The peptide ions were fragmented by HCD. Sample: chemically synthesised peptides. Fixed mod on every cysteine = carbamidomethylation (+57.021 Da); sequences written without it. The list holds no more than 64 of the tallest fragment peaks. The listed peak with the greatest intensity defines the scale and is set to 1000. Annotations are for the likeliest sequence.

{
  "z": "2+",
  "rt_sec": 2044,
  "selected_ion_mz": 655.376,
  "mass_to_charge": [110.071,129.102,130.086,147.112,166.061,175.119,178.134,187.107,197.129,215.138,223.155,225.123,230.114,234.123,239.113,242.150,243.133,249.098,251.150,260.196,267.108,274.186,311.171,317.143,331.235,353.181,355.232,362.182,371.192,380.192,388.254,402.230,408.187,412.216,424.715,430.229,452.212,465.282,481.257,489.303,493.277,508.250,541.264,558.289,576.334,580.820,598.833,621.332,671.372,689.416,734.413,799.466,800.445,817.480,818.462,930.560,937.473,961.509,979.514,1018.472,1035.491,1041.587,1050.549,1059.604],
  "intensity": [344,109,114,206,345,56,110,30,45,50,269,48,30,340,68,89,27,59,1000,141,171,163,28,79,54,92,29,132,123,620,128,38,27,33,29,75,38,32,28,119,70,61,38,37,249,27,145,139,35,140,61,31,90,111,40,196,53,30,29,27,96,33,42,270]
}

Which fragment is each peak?
147.112,y1 +K
260.196,y2 +I
331.235,y3 +A
388.254,y4 +G
489.303,y5 +T
576.334,y6 +S
689.416,y7 +I
817.480,y8 +Q
930.560,y9 +I
1059.604,y10 +E
598.833,y11++ +H
251.150,b2 +LH
380.192,b3 +E
493.277,b4 +I
621.332,b5 +Q
734.413,b6 +I
979.514,b9 +STG
1050.549,b10 +A
129.102,y1-H2O
130.086,y1-NH3
799.466,y8-H2O
800.445,y8-NH3
1041.587,y10-H2O
362.182,b3-H2O
961.509,b9-H2O
481.257,b9-H2O++
223.155,a2
465.282,a4
215.138,int(EI-CO)
225.123,int(EI-H2O)
230.114,int(TGA)
239.113,int(HE-CO)
242.150,int(IQ)
243.133,int(EI)
249.098,int(HE-H2O)
267.108,int(HE)
317.143,int(STGA)
353.181,int(EIQ-H2O)
355.232,int(IQI)
371.192,int(EIQ)
430.229,int(QIST)
508.250,int(HEIQ)
110.071,imm. H

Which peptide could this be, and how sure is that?
LHEIQISTGAIK
P(correct): 99%